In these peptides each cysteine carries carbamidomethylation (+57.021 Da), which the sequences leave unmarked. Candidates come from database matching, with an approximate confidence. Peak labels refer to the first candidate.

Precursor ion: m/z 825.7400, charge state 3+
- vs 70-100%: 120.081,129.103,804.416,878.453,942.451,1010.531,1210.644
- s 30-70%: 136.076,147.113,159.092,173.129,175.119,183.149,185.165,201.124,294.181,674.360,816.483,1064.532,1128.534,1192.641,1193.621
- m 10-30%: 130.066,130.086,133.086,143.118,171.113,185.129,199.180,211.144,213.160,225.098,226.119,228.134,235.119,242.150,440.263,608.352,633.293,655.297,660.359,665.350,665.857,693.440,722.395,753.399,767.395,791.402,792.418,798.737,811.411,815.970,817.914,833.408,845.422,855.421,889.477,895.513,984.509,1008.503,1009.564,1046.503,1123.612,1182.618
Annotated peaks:
175.119 y1+ +R
655.297 y4+ +FM(ox)W
855.421 y6+ +SI
942.451 y7+ +S
1128.534 y8+ +W
633.293 y9++ +H
1046.503 y17++
693.440 b6+
1010.531 b9+ +SDD
1123.612 b10+ +L
1210.644 b11+ +S
674.360 b12++ +H
767.395 b13++ +W
984.509 b17++
878.453 y7-CH4SO+
1064.532 y8-CH4SO+
1192.641 b11-H2O+
1193.621 b11-NH3+
665.350 b12-H2O++
845.422 b15-H2O++
804.416 precursor-CH4SO+++
173.129 internal-LS-CO
183.149 internal-LP-CO
185.165 internal-IV-CO
201.124 internal-LS
211.144 internal-LP
213.160 internal-IV
225.098 internal-SH
120.081 immonium F
159.092 immonium W
665.857 b12-H2O++ iso1
Peptide: NRLPIVSDDLSHWSSIFM(ox)WR (prob. 90%)
Chemical formula: C112H167N31O31S
Calculated monoisotopic mass: 2474.2165 Da
Error: -7.4 ppm
Share of listed intensity explained: 61%
Observed mass: 2474.198 Da

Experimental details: The sample comes from Homo sapiens. Sample details: run type: fraction series; strain: HEK293; material: cells; dose: 250 µg peptide; fraction: 05. Protein digestion was performed with trypsin. Fragmented by HCD.